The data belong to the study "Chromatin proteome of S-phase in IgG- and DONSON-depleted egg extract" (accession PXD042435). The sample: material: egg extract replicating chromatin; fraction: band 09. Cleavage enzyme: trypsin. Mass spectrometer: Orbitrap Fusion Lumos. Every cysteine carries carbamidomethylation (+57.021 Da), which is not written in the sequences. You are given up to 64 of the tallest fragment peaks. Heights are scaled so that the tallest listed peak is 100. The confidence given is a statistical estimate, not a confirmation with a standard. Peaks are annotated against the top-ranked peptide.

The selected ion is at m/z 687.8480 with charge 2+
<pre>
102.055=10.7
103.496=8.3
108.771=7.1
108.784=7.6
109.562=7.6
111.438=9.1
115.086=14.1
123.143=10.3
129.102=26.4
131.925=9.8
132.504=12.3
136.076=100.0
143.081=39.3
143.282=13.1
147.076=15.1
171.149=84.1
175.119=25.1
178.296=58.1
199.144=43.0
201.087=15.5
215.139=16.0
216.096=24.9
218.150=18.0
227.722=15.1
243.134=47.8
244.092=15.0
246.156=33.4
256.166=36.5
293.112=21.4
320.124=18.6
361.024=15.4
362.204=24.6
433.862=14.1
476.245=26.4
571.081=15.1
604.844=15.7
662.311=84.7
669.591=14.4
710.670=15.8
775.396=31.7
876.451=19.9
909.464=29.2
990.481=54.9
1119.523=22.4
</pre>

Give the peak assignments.
  175.12 y1 +R
  246.16 y2 +A
  476.25 y4 +TE
  662.31 y6 +GE
  775.40 y7 +L
  876.45 y8 +T
  990.48 y9 +N
  1119.52 y10 +E
  143.08 b2 +AA
  256.17 b3 +L
  115.09 a2
  102.06 immonium E

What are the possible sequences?
#1 AALENTLGETEAR (confident, 99%)

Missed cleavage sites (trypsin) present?
Missed cleavages: none.

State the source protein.
Keratin, type I cytoskeletal 19 (krt19.L, A0A8J0TRW3), residues 342 to 354; it is shared, with other genes numbering 1.

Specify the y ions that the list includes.
y1, y2, y4, y6, y7, y8, y9 and y10.